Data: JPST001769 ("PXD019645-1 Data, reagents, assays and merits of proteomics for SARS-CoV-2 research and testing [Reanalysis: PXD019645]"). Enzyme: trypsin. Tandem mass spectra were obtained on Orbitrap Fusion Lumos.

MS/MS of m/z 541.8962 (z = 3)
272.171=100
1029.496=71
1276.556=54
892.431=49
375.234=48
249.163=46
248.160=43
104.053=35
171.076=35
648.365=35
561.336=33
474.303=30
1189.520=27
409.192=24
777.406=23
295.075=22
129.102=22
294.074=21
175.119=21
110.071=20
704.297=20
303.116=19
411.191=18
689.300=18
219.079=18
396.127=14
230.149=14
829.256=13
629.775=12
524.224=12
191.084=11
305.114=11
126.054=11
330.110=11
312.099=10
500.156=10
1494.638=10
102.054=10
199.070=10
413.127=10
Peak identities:
102.054,a1
104.053,Imm-M
110.071,Imm-H
175.119,y1
191.084,int(SM-CO)
199.070,b2-H2O
219.079,int(SM)
330.110,b3-H2O
375.234,y3
474.303,y4
500.156,int(SC(+57.02)HD)
561.336,y5
629.775,y11-H2O++
648.365,y6
704.297,y12++
777.406,y7
829.256,b7-H2O
892.431,y8
1029.496,y9
1189.520,y10
1276.556,y11
1494.638,y13
Assignment: ESMSC(+57.02)HDESSVSLR
Estimated confidence: 0.99
Molecular formula: C62H102N20O27S2; Monoisotopic mass: 1622.6665 Da; Intensity explained: 56%; Bond coverage: 12 of 13; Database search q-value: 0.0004; Observed mass: 1622.667 Da; Order taken from the database: S12-L13